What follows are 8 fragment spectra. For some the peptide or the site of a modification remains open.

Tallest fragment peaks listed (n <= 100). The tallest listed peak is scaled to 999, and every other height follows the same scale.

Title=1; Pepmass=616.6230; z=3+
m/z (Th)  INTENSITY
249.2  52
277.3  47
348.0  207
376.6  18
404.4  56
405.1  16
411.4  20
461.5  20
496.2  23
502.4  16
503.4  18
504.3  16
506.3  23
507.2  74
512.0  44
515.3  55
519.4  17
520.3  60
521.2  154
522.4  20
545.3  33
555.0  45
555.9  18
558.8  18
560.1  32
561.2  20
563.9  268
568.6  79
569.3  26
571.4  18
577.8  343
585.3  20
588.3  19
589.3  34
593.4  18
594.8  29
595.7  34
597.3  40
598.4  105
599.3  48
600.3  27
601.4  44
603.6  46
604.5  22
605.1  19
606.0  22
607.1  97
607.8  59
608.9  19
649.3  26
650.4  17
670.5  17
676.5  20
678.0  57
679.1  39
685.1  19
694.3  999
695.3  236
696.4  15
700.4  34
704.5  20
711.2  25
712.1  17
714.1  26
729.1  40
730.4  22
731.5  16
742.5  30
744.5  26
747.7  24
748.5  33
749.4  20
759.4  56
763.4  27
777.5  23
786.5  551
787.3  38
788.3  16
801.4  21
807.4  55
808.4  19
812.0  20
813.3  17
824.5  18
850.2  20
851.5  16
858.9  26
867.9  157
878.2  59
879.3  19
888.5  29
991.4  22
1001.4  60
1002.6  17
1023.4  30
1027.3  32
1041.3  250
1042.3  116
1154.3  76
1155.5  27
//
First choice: MNC(mmts)LIAEGYIVGDFEK
Conf.: weak
Precursor neutral mass: 1846.847 Da
Matched peaks:
m/z 348.0: y6²⁺
m/z 521.2: b9²⁺
m/z 577.8: b10²⁺
m/z 694.3: y6
m/z 695.3: y6 13C
m/z 786.5: b14²⁺
m/z 807.4: y7
m/z 808.4: y7 13C
m/z 858.9: y15²⁺
m/z 878.2: b8
m/z 879.3: b8 13C
m/z 1027.3: y9
m/z 1041.3: b9
m/z 1042.3: b9 13C
m/z 1154.3: b10
m/z 1155.5: b10 13C

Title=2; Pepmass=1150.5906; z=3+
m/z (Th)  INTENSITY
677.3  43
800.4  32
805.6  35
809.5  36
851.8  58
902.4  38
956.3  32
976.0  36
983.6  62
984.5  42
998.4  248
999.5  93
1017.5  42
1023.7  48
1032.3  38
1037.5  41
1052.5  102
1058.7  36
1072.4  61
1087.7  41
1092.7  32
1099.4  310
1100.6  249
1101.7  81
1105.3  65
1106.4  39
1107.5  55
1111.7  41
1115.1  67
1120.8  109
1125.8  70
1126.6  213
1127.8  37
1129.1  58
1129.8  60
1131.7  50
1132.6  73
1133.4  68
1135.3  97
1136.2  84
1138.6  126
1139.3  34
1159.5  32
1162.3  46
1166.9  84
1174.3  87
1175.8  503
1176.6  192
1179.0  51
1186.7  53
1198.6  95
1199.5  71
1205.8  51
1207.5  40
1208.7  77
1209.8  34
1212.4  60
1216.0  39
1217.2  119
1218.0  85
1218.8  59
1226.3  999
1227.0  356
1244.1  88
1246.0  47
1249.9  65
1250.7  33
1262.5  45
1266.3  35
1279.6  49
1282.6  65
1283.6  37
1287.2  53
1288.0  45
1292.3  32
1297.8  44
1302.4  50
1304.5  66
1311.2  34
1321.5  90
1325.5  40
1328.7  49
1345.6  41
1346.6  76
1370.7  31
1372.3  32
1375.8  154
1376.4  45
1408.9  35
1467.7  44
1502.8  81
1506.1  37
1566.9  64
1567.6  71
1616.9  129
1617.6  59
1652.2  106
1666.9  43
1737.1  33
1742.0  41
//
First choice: none found
Precursor neutral mass: 3448.750 Da

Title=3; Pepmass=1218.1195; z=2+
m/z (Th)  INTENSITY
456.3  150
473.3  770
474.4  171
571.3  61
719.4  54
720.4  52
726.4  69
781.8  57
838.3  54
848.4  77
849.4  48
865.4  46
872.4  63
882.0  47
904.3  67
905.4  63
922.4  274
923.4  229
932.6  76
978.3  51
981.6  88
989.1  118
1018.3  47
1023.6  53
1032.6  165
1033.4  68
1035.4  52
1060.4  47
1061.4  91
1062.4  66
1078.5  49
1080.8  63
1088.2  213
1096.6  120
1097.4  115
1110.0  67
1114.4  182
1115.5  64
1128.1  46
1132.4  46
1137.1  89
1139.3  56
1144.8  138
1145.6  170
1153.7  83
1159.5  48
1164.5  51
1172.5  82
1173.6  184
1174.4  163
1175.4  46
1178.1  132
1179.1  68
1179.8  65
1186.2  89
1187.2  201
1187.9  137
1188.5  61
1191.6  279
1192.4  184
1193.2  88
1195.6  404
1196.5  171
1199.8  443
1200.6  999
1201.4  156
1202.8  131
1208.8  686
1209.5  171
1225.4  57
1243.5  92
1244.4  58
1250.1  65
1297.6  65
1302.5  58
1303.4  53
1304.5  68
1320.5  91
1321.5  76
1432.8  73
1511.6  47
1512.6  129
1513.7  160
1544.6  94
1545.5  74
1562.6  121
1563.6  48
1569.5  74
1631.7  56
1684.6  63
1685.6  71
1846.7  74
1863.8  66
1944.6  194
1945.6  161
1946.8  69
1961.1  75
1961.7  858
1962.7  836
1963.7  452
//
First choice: unknown
Precursor neutral mass: 2434.224 Da

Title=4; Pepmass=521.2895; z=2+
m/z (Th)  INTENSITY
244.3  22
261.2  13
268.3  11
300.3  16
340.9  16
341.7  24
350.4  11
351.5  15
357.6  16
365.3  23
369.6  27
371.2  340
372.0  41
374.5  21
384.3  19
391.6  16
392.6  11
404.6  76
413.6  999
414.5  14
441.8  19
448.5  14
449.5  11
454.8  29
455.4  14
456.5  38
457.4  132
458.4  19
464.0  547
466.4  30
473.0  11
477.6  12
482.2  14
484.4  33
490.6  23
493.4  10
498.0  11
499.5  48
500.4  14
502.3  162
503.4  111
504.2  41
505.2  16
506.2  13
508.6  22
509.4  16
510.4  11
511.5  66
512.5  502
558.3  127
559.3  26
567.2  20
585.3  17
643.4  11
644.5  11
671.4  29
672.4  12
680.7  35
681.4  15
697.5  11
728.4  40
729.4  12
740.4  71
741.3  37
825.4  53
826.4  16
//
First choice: DTPGLTPGRK
Conf.: strong
Modified residues: none | Chemical formula: C44H76N14O15 | Share of listed intensity explained: 70% | Precursor neutral mass: 1040.564 Da | Residues whose order the peaks leave open: P7-K10
Matched peaks:
m/z 371.2: b4
m/z 372.0: b4 13C
m/z 413.6: y8²⁺
m/z 457.4: y4
m/z 458.4: y4 13C
m/z 464.0: y9²⁺
m/z 466.4: b5-H2O
m/z 484.4: b5
m/z 512.5: prec-H2O²⁺
m/z 558.3: y5
m/z 559.3: y5 13C
m/z 567.2: b6-H2O
m/z 671.4: y6
m/z 672.4: y6 13C
m/z 728.4: y7
m/z 729.4: y7 13C
m/z 825.4: y8
m/z 826.4: y8 13C

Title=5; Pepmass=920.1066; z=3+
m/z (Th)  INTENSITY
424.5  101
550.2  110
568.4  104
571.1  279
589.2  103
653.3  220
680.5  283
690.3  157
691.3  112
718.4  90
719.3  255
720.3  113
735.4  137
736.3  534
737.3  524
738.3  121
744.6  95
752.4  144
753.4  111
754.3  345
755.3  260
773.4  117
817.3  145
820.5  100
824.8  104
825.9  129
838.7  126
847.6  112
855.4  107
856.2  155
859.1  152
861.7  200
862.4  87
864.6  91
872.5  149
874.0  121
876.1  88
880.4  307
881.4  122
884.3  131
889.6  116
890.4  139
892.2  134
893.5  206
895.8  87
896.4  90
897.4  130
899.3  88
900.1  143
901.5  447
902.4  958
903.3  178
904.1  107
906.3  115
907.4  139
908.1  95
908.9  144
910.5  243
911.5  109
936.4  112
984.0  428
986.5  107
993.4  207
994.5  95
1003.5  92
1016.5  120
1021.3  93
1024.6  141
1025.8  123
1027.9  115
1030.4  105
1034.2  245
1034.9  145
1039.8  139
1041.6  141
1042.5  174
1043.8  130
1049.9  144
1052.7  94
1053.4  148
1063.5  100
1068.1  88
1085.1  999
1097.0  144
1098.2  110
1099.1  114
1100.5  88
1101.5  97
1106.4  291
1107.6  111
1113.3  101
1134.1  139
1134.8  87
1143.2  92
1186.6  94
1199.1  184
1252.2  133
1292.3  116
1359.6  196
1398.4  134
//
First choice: unidentified
Precursor neutral mass: 2757.298 Da

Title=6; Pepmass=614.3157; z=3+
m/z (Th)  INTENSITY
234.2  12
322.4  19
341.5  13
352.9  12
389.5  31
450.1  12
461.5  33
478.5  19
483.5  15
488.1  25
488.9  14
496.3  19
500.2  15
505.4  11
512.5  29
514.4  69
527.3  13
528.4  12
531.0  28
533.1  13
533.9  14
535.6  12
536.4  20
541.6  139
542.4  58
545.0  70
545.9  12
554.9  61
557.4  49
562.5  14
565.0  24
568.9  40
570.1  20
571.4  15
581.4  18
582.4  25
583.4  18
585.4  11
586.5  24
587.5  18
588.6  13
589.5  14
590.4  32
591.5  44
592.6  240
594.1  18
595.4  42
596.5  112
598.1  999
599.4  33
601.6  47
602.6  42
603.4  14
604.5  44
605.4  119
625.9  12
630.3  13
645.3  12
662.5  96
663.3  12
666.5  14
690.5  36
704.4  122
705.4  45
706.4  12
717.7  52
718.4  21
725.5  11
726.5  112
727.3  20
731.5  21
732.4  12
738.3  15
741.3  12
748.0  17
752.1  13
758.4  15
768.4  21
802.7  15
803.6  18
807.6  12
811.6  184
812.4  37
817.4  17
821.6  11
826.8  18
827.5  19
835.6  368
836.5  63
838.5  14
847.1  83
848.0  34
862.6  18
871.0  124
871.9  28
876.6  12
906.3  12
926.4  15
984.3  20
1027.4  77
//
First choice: unidentified
Precursor neutral mass: 1839.925 Da

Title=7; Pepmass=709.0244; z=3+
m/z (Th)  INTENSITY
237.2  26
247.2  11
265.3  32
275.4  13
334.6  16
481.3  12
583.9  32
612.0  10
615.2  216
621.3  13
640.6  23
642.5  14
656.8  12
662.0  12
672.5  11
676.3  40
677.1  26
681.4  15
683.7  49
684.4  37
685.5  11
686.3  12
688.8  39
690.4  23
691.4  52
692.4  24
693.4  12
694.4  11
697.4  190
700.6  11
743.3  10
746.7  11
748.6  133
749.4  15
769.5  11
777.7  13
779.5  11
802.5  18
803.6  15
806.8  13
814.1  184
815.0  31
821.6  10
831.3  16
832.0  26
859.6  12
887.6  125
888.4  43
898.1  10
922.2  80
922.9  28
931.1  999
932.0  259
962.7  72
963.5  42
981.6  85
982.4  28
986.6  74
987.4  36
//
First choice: YTSFMESLSNYVSLLDKK
Conf.: very strong
Modified residues: none | Chemical formula: C96H149N21O31S | Share of listed intensity explained: 57% | Precursor neutral mass: 2124.051 Da | Residues whose order the peaks leave open: E6-S7, S9-K18
Matched peaks:
m/z 237.2: a2
m/z 265.3: b2
m/z 583.9: y10²⁺
m/z 615.2: y16-H2O³⁺
m/z 640.6: y11²⁺
m/z 748.6: y13²⁺
m/z 814.1: y14²⁺
m/z 887.6: y15²⁺
m/z 922.2: y16-H2O²⁺
m/z 931.1: y16²⁺
m/z 981.6: y17²⁺

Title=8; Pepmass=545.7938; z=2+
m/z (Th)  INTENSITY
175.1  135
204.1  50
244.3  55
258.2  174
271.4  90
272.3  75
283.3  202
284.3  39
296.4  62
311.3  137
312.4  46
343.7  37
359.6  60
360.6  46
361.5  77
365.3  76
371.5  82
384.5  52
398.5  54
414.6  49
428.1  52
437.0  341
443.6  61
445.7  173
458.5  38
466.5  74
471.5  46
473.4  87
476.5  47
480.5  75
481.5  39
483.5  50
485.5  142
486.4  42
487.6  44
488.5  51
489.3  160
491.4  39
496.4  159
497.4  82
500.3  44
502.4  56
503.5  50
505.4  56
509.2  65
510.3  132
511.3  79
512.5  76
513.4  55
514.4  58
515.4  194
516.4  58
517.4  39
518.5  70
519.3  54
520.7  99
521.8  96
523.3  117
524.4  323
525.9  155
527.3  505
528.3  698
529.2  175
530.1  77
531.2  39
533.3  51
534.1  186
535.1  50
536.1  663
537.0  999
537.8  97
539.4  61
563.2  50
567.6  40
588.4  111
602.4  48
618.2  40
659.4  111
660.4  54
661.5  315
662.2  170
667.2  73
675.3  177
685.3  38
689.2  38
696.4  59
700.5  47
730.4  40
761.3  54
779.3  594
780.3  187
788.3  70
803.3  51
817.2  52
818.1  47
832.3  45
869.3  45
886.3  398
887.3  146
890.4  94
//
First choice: LSSQSVQSVR
Conf.: strong
Modified residues: none | Chemical formula: C44H79N15O17 | Share of listed intensity explained: 16% | Precursor neutral mass: 1089.573 Da | Residues whose order the peaks leave open: L1-S2, S8-V9
Matched peaks:
m/z 175.1: y1
m/z 445.7: y8²⁺
m/z 489.3: y4
m/z 537.0: prec-H2O²⁺
m/z 588.4: y5
m/z 602.4: b6
m/z 675.3: y6
m/z 730.4: b7
m/z 803.3: y7
m/z 890.4: y8

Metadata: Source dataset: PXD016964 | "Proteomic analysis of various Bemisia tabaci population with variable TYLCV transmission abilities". Derived from Bemisia tabaci. Recorded for this sample: material: whole adult insects; medium: cotton seedlings. Enzymatic digestion was performed using trypsin. Instrument of acquisition: LTQ Orbitrap Velos. Fragment masses are of low resolution, good to about 0.5 m/z.